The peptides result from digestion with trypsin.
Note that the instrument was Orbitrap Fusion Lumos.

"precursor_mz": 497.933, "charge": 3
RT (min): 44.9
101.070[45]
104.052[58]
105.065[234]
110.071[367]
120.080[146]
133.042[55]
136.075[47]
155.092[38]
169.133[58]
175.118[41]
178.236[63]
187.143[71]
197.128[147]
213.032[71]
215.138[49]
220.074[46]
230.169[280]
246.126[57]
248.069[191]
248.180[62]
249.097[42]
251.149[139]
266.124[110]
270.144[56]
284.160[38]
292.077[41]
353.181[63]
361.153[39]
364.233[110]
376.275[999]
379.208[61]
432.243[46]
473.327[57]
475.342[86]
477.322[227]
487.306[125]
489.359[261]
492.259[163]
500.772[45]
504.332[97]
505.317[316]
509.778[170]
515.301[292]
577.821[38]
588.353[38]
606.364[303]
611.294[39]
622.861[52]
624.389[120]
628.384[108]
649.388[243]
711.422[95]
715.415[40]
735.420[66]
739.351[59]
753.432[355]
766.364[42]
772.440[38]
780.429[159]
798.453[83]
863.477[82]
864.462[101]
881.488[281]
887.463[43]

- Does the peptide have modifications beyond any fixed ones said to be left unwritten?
  Yes, this peptide carries carbamidomethylation on C2 and a TMT 6/10/11-plex tag on K10.

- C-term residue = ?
  The residue is lysine (K).

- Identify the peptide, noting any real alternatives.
  SC[Carbamidomethyl]LLHQFTEK[TMT6plex]
Estimated probability: 0.99

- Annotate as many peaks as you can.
  imm Q: 101.070
imm H: 110.071
imm F: 120.080
imm C(cam): 133.042
a2: 220.074
whole tag: 230.169
b2: 248.069
int. LH: 251.149
int. HQ: 266.124
b3: 361.153
int. LLH: 364.233
y1: 376.275
int. LHQ: 379.208
y5-H2O 2+: 432.243
y2-H2O: 487.306
prec-NH3 3+: 492.259
y6-H2O 2+: 500.772
y2: 505.317
y6 2+: 509.778
y3-H2O: 588.353
y3: 606.364
b5: 611.294
y8 2+: 622.861
y4-H2O: 735.420
b6: 739.351
y4: 753.432
y5-H2O: 863.477
y5-NH3: 864.462
y5: 881.488

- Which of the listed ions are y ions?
  y1, y2, y3, y4, y5, y6 and y8.

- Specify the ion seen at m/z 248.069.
  The m/z 248.069 peak is b2, meaning the first 2 residues (SC), charge 1+.

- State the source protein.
  Ras-related protein Rab-14 (A0ABI7X389), residues 267 to 276; it is shared, with other genes numbering 2.